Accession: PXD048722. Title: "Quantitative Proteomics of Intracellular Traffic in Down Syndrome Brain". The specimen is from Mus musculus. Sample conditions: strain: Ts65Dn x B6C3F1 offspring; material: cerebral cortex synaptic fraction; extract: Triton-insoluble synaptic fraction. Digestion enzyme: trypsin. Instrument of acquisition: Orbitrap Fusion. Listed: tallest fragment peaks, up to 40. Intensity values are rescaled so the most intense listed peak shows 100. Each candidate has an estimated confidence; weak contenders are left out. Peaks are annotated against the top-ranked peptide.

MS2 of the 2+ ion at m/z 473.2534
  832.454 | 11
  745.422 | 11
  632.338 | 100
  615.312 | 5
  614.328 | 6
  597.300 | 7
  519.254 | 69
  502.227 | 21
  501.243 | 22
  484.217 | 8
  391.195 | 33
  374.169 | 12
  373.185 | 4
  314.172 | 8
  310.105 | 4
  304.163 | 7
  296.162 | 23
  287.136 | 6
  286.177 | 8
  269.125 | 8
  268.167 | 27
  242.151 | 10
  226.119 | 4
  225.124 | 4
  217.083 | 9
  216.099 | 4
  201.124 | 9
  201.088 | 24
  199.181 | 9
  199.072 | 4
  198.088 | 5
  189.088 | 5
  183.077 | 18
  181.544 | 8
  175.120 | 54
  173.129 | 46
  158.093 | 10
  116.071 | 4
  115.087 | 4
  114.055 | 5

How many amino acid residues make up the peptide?
8 residues in total.

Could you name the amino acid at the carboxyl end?
Arginine (R)

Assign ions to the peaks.
114.06 [b1] | 158.09 [y1-17] | 173.13 [internal SL-28] | 175.12 [y1] | 183.08 [b2-18] | 189.09 [internal SE-28] | 198.09 [internal QS-18] | 199.07 [internal SE-18] | 201.09 [b2] | 201.12 [internal SL] | 216.10 [internal QS] | 217.08 [internal SE] | 242.15 [internal LQ] | 286.18 [a3] | 287.14 [y2-17] | 296.16 [b3-18] | 304.16 [y2] | 314.17 [b3] | 373.19 [y3-18] | 374.17 [y3-17] | 391.20 [y3] | 501.24 [y4-18] | 502.23 [y4-17] | 519.25 [y4] | 614.33 [y5-18] | 615.31 [y5-17] | 632.34 [y5] | 745.42 [y6] | 832.45 [y7]

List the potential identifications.
1. [Acetyl]-ASLLQSER - 99%

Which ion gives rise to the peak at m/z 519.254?
That's y4 at m/z 519.254, in other words the last 4 residues (QSER), charge 1+.